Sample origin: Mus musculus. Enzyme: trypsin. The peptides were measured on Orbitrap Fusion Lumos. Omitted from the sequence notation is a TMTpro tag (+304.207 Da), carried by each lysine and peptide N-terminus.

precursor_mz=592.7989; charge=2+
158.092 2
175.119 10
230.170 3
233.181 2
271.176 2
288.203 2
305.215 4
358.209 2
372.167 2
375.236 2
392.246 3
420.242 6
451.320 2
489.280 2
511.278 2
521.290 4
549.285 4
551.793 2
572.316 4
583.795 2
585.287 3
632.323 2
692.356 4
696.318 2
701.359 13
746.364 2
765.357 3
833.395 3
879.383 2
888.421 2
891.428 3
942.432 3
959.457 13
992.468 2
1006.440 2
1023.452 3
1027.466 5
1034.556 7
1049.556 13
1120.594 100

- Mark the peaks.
  - y1, 175.119
- y2, 288.203
- y3, 375.236
- y4, 489.280
- y6, 765.357
- b1, 420.242
- b2, 549.285
- b3, 696.318
- y1-NH3, 158.092
- y2-NH3, 271.176
- y3-NH3, 358.209
- y5-CH4SO, 572.316
- y6-CH4SO, 701.359
- b3-CH4SO, 632.323
- b4-CH4SO, 746.364
- b5-CH4SO, 833.395
- b5-H2O, 879.383
- b6-H2O, 992.468
- a1, 392.246
- a2, 521.290
- prec-H2O++, 583.795
- whole tag, 305.215

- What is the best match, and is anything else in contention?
  DEM[Oxidation]NSLR (very high)

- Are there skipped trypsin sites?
  None.

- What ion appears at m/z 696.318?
  The ion b3 accounts for m/z 696.318: the first 3 residues (DEM), charge 1+.

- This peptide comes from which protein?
  Choline/ethanolamine kinase (Chkb, O55229), residues 220 to 226.

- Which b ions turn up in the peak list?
  b1, b2 and b3.